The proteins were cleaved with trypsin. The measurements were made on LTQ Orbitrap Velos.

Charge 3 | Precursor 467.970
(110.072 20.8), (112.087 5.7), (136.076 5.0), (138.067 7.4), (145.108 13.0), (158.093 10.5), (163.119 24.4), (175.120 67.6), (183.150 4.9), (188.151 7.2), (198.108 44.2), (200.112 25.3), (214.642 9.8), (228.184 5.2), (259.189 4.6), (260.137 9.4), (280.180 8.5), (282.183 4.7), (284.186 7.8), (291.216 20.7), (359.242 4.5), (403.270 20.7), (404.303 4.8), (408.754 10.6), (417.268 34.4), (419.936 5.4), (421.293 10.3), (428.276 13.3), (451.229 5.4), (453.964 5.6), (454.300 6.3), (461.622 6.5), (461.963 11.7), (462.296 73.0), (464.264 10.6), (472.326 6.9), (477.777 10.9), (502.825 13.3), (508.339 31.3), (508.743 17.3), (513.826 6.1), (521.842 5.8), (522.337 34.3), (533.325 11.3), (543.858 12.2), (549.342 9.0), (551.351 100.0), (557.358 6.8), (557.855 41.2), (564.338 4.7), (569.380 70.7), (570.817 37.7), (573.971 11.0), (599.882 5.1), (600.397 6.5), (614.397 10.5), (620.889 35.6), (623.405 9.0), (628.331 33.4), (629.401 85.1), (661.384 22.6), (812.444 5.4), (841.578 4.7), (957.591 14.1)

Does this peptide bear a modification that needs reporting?
Yes - an iTRAQ 4-plex tag on the N-terminus and an iTRAQ 4-plex tag on K4.

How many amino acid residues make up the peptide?
Residue count: 9.

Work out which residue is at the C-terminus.
That is arginine (R).

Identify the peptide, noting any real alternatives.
{"(+144.10)-RPYK(+144.10)PIALR": "near certain, 99%"}

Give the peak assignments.
y8++ (551.351); parent-NH3+++ (462.296); y5+ (569.380); y1+ (175.120); b7++ (557.855); b4++ (417.268); b6++ (522.337); y7++ (502.825); tag ion (145.108); parent-H2O+++ (461.963); PYK(+144.10) internal (533.325); b4-NH3++ (408.754); b8++ (614.397); y1-NH3+ (158.093); y6++ (421.293); b7-NH3++ (549.342); y4+ (472.326); b6-NH3++ (513.826); imm. R-NH3 (112.087); imm. Y (136.076); y6+ (841.578); PIA internal (282.183); y3+ (359.242)

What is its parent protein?
Metastasis-associated protein MTA1 (MTA1, Q13330), residues 683 to 691.

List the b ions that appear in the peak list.
b4, b6, b7 and b8.